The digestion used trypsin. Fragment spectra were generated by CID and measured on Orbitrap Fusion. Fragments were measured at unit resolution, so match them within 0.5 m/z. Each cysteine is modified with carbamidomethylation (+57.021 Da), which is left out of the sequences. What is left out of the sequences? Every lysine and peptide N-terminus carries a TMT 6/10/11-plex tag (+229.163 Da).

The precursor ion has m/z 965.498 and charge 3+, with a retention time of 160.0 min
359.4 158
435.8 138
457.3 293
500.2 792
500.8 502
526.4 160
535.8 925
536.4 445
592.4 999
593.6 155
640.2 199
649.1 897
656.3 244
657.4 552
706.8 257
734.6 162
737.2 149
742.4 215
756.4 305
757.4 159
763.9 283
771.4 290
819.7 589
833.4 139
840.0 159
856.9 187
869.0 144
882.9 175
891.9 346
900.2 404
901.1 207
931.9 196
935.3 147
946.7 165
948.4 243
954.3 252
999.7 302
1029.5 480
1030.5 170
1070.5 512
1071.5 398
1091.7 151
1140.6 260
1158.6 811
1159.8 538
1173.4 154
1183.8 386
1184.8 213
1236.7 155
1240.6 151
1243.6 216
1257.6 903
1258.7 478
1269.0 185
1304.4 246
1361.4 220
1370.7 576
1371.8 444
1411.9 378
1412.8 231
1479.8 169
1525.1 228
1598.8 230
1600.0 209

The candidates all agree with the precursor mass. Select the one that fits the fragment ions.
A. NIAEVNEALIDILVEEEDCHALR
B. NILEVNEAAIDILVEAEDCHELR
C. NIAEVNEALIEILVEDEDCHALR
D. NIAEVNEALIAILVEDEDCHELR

Best fit: A
Match counts for b and y ions: 21 for A, 12 for B, 15 for C and 10 for D.

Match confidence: 0.99
Explained peaks:
359.4  y3
457.3  b2
656.3  y5
657.4  b4
706.8  b11²⁺
742.4  y12²⁺
756.4  b5
757.4  b5 M+1
771.4  y6
819.7  b13²⁺
869.0  b14²⁺
900.2  y7
901.1  y7 M+1
948.4  y16²⁺
999.7  b7
1029.5  y8
1030.5  y8 M+1
1140.6  y9-H2O
1158.6  y9
1183.8  b9
1184.8  b9 M+1
1240.6  y10-NH3
1257.6  y10
1258.7  y10 M+1
1269.0  b20²⁺
1304.4  b21²⁺
1370.7  y11
1371.8  y11 M+1
1411.9  b11
1412.8  b11 M+1
1525.1  b12
1598.8  y13
1600.0  y13 M+1